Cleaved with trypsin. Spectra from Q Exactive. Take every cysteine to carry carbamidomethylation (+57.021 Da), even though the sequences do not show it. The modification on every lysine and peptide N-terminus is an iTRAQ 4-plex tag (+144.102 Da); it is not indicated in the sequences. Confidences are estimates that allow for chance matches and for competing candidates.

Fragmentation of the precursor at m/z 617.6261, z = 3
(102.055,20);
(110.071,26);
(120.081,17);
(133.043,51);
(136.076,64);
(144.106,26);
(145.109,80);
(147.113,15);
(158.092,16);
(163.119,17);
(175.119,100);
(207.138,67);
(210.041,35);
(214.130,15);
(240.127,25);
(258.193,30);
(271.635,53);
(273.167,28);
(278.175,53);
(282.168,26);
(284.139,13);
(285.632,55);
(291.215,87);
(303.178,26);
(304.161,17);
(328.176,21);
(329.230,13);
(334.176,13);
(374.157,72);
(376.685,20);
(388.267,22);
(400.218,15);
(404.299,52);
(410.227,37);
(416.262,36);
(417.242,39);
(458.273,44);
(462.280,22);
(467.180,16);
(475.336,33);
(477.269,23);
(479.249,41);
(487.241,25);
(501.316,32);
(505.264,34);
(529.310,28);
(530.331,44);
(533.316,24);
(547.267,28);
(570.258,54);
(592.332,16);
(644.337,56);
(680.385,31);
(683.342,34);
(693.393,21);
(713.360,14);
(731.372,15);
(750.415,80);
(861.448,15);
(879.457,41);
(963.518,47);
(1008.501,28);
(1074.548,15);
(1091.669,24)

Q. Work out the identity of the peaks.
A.
175.119	y1 +R
304.161	y2 +E
417.242	y3 +L
530.331	y4 +I
693.393	y5 +Y
750.415	y6 +G
879.457	y7 +E
1008.501	y8 +E
282.168	b1 +H
410.227	b2 +Q
570.258	b3 +C
285.632	b3(2+)
683.342	b4 +L
158.092	y1-NH3
400.218	y3-NH3
861.448	y7-H2O
334.176	int(GYI)
102.055	E immonium
110.071	H immonium
133.043	C(cam) immonium
136.076	Y immonium
145.109	intact tag

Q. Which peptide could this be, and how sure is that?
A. {"HQCLCEEGYILER": "99%"}

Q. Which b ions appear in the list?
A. b1, b2, b3 and b4.

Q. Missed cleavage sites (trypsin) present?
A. No.

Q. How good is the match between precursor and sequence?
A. That is an error of -0.4 ppm, since the calculated m/z is 617.6264.

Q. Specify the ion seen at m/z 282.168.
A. m/z 282.168 is due to b1, that is, the first residue (H), charge 1+.